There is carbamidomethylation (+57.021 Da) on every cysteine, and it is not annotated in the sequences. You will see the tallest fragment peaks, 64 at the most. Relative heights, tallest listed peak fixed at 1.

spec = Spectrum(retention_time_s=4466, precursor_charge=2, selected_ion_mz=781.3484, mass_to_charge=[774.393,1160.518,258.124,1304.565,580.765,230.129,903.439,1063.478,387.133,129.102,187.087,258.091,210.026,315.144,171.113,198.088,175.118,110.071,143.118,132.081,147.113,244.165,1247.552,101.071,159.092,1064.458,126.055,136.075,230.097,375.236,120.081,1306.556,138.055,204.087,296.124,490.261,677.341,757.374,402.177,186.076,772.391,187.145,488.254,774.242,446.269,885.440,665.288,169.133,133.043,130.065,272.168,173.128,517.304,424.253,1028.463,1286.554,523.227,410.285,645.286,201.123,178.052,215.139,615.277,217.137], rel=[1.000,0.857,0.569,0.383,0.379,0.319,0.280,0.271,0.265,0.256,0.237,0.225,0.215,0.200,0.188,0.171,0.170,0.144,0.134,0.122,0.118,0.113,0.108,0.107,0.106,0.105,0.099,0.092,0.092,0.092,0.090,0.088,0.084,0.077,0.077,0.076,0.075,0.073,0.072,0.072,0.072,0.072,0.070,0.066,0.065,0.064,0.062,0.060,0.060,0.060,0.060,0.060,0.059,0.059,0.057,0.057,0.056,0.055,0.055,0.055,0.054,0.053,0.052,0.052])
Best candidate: AWGSPCEPCAASIR - 99%
Modified residues: only the fixed ones | Chemical formula: C65H100N20O21S2 | Precursor error: +0.6 ppm | Bond coverage: 11 of 13 | Protein match: Uncharacterized protein (DPMN_116489, A0A9D4QU00) | Position in protein: 794-807 | Precursor neutral mass: 1560.682 Da | Residues the ladder does not order: A1-W2, S12-I13
Ion assignments:
y1: 175.118
y3: 375.236
y4: 446.269
y5: 517.304
y6: 677.341
y7: 774.393
y8: 903.439
y9: 1063.478
y10: 1160.518
y10++: 580.765
y11: 1247.552
y12: 1304.565
b2: 258.124
b3: 315.144
b4: 402.177
y7-NH3: 757.374
y8-H2O: 885.440
y9-H2O++: 523.227
y11-H2O++: 615.277
y12-H2O: 1286.554
a2: 230.129
int(SI-CO): 173.128
int(SI): 201.123
int(PC-CO): 230.097
int(PC): 258.091
int(PCE): 387.133
imm. C(cam): 133.043
imm. W: 159.092

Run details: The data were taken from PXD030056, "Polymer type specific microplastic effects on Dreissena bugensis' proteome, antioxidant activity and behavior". Sampled organism(s): Dreissena rostriformis bugensis. The sample: material: digestive gland. Cleaved with trypsin. For these measurements the instrument was Q Exactive HF-X.